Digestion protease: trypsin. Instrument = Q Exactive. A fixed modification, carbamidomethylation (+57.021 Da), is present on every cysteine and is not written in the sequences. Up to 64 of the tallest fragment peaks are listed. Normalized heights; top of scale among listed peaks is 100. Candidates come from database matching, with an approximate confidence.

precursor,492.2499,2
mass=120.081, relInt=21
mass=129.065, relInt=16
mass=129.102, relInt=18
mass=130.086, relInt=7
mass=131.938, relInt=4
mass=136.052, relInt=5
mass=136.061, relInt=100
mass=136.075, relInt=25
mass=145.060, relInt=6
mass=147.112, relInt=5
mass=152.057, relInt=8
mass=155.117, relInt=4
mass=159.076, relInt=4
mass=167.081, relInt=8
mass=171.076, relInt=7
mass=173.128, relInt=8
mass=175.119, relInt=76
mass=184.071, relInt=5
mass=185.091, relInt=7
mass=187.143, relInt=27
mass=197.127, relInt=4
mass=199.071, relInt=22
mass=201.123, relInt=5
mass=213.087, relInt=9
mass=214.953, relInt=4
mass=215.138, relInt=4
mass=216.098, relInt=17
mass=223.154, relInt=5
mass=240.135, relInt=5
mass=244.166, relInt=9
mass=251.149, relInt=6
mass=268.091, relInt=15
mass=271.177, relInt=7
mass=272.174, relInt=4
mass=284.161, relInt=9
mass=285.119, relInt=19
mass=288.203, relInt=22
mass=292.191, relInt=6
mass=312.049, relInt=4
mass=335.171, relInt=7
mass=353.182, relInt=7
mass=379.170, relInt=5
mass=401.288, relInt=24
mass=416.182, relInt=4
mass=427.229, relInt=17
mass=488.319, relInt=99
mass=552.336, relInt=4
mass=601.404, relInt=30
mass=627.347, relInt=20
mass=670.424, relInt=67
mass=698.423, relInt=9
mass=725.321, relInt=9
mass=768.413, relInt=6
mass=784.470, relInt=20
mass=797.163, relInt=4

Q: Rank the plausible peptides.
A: TNS[+79.9663]LSLIR 0.99

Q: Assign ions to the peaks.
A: [(488.319, "y4"), (175.119, "y1"), (670.424, "y6-H3PO4"), (601.404, "y5"), (401.288, "y3"), (288.203, "y2"), (199.071, "b2-NH3"), (784.470, "y7-H3PO4"), (285.119, "b3-H3PO4"), (216.098, "b2"), (173.128, "int. LS-CO"), (271.177, "y2-NH3"), (201.123, "int. LS")]